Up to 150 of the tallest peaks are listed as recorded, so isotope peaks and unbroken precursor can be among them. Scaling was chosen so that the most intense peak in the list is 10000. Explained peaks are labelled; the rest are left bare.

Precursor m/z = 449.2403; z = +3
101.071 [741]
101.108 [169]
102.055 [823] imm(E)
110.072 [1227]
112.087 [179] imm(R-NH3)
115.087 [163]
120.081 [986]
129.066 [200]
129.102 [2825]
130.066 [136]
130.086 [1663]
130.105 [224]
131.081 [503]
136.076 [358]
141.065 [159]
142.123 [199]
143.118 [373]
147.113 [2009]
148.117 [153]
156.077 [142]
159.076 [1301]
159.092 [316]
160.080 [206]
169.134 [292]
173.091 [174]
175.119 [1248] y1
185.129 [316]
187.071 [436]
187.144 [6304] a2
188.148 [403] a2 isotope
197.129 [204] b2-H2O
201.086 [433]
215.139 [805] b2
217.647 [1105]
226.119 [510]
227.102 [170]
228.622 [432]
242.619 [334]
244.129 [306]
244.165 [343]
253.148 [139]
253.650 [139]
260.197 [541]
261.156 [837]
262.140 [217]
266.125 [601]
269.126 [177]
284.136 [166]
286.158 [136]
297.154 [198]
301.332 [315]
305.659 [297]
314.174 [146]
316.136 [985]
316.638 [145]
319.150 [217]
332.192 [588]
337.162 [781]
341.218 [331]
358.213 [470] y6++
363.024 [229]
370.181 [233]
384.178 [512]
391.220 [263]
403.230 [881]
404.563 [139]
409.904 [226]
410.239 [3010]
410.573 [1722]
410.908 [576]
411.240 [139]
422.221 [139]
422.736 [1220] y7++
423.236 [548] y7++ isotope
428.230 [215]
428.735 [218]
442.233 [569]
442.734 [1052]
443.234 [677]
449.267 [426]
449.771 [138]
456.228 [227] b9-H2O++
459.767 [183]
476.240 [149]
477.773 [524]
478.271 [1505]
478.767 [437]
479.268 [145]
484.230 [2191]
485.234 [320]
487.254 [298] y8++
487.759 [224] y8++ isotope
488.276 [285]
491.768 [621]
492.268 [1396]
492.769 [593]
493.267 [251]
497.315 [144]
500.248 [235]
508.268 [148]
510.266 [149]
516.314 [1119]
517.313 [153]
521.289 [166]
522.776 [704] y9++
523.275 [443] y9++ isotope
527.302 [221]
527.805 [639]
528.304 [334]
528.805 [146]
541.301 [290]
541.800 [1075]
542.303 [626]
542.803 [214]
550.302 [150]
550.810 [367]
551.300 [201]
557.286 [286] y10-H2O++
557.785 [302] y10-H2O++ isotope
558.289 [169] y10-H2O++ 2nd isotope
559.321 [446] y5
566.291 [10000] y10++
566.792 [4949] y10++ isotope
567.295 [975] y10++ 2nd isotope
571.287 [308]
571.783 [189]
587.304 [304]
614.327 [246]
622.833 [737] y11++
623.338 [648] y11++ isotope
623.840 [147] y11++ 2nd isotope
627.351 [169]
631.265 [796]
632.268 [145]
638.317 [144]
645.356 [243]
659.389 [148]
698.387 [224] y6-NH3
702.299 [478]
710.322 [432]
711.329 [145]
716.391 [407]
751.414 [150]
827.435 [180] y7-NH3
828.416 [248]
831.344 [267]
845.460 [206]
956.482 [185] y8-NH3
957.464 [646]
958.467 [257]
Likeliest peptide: TLSAEERAALER
Confidence: 99%
Molecular formula: C55H96N18O21
Monoisotopic mass: 1344.6997 Da
Error: -0.5 ppm
Explained intensity: 36%
Backbone bonds with an ion: 8 of 11
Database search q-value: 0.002
Species: Mus musculus
Termini: one end was not made by the enzyme

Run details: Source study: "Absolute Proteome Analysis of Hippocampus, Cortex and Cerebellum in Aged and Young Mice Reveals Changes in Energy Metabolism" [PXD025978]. Sample organism: Mus musculus. Proteins were subjected to digestion with trypsin. MS/MS on Q Exactive HF, fragmentation by HCD.